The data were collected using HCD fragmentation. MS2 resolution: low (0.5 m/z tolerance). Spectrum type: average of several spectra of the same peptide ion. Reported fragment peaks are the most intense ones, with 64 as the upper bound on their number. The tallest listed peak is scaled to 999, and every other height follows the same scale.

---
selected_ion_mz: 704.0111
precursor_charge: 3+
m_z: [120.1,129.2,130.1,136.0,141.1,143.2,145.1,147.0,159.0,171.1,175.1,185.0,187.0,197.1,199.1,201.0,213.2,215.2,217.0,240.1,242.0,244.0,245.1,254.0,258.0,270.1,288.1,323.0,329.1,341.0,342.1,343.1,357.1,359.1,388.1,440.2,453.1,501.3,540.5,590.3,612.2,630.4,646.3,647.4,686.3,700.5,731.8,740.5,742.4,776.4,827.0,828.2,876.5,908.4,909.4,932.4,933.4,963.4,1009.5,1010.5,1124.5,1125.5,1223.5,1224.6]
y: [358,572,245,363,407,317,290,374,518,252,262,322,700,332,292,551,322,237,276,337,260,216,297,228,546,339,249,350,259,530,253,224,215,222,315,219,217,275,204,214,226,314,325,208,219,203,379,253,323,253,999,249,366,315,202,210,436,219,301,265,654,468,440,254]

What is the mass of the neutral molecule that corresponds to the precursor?
The expression (m/z − 1.00728) × 3 evaluates to 2109.011 Da.

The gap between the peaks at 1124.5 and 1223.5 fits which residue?
Gap 99.0: valine (V), residue mass 99.1.

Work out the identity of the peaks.
immonium F = 120.1, y1 = 147.0, a2 = 159.0, b2 = 187.0, b3 = 258.0, b4 = 359.1, y3 = 388.1, b5-H2O = 440.2, y10++ or b7-H2O = 612.2, y5 = 646.3, y13++ = 776.4, y14++ = 827.0, y15++ = 876.5, y7 = 908.4, y7 M+1 = 909.4, y8 = 1009.5, y9 = 1124.5, y9 M+1 = 1125.5, y10 = 1223.5, y10 M+1 = 1224.6

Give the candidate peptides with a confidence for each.
ADATVTAEQVDTFDEELKK - firm

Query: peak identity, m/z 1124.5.
Ion: y9. m/z: 1124.5. Corresponds to the last 9 residues (DTFDEELKK), charge 1+.

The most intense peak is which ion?
Assignment for m/z 827.0: y14++, i.e. the last 14 residues (TAEQVDTFDEELKK), charge 2+.